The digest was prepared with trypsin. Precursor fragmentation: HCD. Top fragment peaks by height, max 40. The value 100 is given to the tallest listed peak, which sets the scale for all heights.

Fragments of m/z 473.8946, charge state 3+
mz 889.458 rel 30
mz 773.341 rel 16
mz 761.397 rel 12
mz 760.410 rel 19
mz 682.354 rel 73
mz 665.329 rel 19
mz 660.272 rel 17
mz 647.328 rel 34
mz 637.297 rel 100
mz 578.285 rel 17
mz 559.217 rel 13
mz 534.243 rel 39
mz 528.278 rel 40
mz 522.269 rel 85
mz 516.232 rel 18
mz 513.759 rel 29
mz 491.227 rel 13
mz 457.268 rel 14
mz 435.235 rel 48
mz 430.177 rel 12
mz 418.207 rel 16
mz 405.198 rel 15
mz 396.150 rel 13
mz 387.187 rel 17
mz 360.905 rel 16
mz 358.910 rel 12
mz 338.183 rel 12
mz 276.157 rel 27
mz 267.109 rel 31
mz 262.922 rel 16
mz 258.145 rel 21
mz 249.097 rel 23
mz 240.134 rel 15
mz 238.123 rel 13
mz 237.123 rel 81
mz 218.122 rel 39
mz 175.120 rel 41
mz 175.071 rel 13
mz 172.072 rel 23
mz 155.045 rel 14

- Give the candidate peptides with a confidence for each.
  TYEHEIIEEEK (confident)

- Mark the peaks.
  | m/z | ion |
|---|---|
| 237.123 | a2 |
| 258.145 | y2-H2O |
| 276.157 | y2 |
| 387.187 | y3-H2O |
| 396.150 | internal-EHE |
| 405.198 | y3 |
| 430.177 | internal-YEH |
| 513.759 | y8²⁺ |
| 516.232 | y4-H2O |
| 534.243 | y4 |
| 559.217 | internal-YEHE |
| 578.285 | y9²⁺ |
| 647.328 | y5 |
| 660.272 | b5 |
| 760.410 | y6 |
| 773.341 | b6 |
| 889.458 | y7 |

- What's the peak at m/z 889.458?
  It is y7 at m/z 889.458: the last 7 residues (EIIEEEK), charge 1+.

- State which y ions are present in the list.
  y2, y3, y4, y5, y6, y7, y8 and y9.